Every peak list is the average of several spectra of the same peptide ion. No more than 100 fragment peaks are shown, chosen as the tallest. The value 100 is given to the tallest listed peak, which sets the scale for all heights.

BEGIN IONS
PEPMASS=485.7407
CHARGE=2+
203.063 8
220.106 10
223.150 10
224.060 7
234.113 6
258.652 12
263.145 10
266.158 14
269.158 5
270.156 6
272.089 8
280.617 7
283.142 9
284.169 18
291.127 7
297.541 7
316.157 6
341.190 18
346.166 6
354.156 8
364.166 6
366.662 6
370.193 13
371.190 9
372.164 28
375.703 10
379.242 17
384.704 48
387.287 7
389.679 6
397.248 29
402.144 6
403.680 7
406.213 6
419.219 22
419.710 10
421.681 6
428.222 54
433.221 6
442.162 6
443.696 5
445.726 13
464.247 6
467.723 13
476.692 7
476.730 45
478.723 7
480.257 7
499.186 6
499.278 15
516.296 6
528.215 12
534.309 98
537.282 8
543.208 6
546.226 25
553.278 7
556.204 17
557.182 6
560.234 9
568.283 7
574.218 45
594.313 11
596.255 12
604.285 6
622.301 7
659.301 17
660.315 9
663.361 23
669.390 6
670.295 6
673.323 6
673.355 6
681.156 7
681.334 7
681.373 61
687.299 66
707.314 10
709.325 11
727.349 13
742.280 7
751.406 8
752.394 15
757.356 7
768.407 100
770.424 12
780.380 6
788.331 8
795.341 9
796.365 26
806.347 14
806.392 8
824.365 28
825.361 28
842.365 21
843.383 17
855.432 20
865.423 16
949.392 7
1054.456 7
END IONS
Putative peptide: DSSFHLHK
Match probability: 0.99
Bond coverage: 7 of 7
Stretches of unproven order: none
Marked peaks: 284.17 [y(2) +HK] | 397.25 [y(3) +L] | 534.31 [y(4) +H] | 681.37 [y(5) +F] | 341.19 [y(5)^2+] | 768.41 [y(6) +S] | 384.70 [y(6)^2+] | 855.43 [y(7) +S] | 428.22 [y(7)^2+] | 203.06 [b(2) +DS] | 574.22 [b(5) +SFH] | 687.30 [b(6) +L] | 824.37 [b(7) +H] | 266.16 [y(2)-18] | 379.24 [y(3)-18] | 516.30 [y(4)-18] | 375.70 [y(6)-18^2+] | 419.22 [y(7)-18^2+] | 419.71 [y(7)-17^2+] | 272.09 [b(3)-18] | 556.20 [b(5)-18] | 806.35 [b(7)-18] | 403.68 [b(7)-18^2+] | 546.23 [a(5)] | 659.30 [a(6)] | 796.37 [a(7)] | 476.73 [parent-18^2+] | 354.16 [internal SFH-18] | 372.16 [internal SFH] | 660.32 [a(6) 13C] | 825.36 [b(7) 13C]

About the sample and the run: The origin of the sample is Zea mays. The method of fragmentation was CID.